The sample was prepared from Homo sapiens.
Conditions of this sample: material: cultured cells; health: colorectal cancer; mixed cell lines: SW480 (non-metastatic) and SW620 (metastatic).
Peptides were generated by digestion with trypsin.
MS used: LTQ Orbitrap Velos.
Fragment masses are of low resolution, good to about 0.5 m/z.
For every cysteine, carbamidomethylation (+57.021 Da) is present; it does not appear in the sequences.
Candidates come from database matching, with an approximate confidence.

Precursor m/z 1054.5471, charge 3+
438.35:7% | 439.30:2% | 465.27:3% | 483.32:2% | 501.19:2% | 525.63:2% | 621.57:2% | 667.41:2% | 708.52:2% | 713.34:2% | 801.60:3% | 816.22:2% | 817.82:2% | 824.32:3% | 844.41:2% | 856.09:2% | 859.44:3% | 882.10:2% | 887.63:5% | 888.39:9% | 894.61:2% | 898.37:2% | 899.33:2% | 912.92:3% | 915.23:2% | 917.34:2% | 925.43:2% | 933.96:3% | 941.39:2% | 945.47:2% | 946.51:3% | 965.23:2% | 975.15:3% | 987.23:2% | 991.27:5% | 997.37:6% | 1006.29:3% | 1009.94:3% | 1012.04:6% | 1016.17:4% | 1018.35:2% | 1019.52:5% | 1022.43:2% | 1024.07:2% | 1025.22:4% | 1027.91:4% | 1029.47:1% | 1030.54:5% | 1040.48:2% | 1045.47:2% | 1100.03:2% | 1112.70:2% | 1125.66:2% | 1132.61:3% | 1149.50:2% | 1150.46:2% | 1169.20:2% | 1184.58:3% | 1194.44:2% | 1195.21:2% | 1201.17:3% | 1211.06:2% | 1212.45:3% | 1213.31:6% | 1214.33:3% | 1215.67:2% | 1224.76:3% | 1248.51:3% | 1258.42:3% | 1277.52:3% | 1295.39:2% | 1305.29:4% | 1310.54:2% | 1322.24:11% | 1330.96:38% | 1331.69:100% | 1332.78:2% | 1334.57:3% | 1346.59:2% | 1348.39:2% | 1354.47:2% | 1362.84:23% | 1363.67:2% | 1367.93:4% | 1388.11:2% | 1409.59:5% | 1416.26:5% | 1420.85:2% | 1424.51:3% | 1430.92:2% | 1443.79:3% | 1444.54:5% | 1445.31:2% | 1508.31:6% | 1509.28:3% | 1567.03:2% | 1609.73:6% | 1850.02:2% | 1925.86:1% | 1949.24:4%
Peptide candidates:
1. TAASGIPYHSEVPVSLKEAVCEVALDYKK (99%)
PTMs: only the fixed ones
Calculated mass: 3160.6115 Da
Protein: Spectrin beta chain, non-erythrocytic 1 (SPTBN1, Q01082)
Position in protein: 2242-2270
Precursor neutral mass: 3160.619 Da
Residues the ladder does not order: T1-S4, G5-I6, P7-Y8, S10-V12, P13-V14, S15-L16, A19-V20, C21-A24, Y27-K28
Peak identities:
1330.96  y23 2+
1362.84  b26 2+
1322.24  y23-H2O 2+
438.35  y3
1609.73  b16
1508.31  b28 2+
1409.59  b14
1416.26  y25 2+
1305.29  b25 2+
975.15  y17 2+
933.96  b18 2+
1248.51  b24 2+
1201.17  y21 2+
1424.51  y12
1277.52  y11-H2O
1132.61  y20 2+
501.19  b6
1125.66  y9
439.30  y3 isotope